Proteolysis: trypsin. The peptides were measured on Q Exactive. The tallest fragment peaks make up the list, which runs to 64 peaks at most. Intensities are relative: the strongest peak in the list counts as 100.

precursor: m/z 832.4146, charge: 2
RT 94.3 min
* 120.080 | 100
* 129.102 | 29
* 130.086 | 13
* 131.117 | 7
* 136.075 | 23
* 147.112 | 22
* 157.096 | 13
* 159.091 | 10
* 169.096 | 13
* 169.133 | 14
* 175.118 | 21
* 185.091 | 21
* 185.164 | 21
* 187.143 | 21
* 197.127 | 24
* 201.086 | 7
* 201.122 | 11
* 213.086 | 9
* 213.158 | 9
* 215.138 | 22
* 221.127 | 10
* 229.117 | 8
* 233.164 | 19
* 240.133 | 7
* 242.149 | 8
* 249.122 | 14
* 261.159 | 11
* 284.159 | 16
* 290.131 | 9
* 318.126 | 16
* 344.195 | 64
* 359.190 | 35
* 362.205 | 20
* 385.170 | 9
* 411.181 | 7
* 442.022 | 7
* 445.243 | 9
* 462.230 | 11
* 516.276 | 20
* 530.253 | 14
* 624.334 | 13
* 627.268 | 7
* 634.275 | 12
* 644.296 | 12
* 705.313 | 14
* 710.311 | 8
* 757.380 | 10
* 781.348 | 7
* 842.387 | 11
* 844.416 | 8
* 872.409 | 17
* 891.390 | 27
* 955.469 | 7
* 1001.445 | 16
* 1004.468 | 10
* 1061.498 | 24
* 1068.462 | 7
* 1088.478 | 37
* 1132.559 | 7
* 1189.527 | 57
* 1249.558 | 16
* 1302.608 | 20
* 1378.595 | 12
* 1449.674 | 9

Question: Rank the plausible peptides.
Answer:
  LTFLTSEDLNGNPDK 99%

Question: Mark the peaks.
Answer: 147.112 is y1; 359.190 is y3; 530.253 is y5; 644.296 is y6; 757.380 is y7; 872.409 is y8; 1001.445 is y9; 1088.478 is y10; 1189.527 is y11; 1302.608 is y12; 1449.674 is y13; 215.138 is b2; 362.205 is b3; 129.102 is y1-H2O; 130.086 is y1-NH3; 627.268 is y6-NH3; 197.127 is b2-H2O; 344.195 is b3-H2O; 187.143 is a2; 201.122 is DL-CO internal; 213.086 is PD internal; 221.127 is TF-CO internal; 229.117 is DL internal; 233.164 is FL-CO internal; 249.122 is TF internal; 261.159 is FL internal; 318.126 is TSE internal; 120.080 is imm F
Likely interfering peptide: SPVEGMGIWAGDSAER (2+), giving 175.118 is y1; 185.091 is b2; 284.159 is b3; 462.230 is y4; 634.275 is y6; 705.313 is y7; 891.390 is y8; 1004.468 is y9; 1061.498 is y10; 1249.558 is y12; 1378.595 is y13